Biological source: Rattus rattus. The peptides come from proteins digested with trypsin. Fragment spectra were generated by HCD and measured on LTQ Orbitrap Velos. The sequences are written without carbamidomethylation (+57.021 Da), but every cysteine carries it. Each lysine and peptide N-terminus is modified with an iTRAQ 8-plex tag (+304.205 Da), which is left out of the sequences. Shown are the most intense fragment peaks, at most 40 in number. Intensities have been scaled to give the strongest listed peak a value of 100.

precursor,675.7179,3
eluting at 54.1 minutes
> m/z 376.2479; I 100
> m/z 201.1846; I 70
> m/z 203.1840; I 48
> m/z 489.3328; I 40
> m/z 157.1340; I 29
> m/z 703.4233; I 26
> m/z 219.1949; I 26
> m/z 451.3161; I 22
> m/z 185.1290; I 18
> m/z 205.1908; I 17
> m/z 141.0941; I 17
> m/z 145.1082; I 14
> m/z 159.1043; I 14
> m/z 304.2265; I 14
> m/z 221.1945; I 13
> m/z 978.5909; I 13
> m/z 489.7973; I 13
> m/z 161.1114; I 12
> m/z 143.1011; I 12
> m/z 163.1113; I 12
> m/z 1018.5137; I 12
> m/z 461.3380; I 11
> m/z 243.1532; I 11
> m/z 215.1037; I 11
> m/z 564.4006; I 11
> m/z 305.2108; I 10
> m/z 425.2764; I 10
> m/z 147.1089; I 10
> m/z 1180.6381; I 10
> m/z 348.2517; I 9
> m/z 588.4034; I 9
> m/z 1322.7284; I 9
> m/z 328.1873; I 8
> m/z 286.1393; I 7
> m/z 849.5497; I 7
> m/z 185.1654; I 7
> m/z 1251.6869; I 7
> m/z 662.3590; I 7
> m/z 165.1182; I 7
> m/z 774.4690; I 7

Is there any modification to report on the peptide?
No, there is none to report.

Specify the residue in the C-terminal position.
It is lysine (K).

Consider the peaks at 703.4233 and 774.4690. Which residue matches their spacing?
It works out to 71.0457, which fits alanine (A) (residue mass 71.0371).

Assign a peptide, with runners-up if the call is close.
AIVDAASDEERLK (very strong, 99%)

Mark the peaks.
b1	376.2479
b2	489.3328
b4	703.4233
y1	451.3161
y5	978.5909
y5 2+	489.7973
a2	461.3380
int. VD	215.1037
y2	564.4006
cleaved tag	305.2108
y4 2+	425.2764
y7	1180.6381
a1	348.2517
b3	588.4034
y9	1322.7284
int. IVD	328.1873
int. VDA	286.1393
y4	849.5497
y8	1251.6869
b5	774.4690

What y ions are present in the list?
y1, y2, y4, y5, y7, y8 and y9.

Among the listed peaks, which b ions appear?
b1, b2, b3, b4 and b5.

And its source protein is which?
Histone PARylation factor 1 (Hpf1, A0A8I6AFC5, Rattus norvegicus), residues 254 to 266; the same sequence is also encoded elsewhere (other genes: 1).

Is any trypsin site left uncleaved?
Missed cleavage count: 1; located after R11.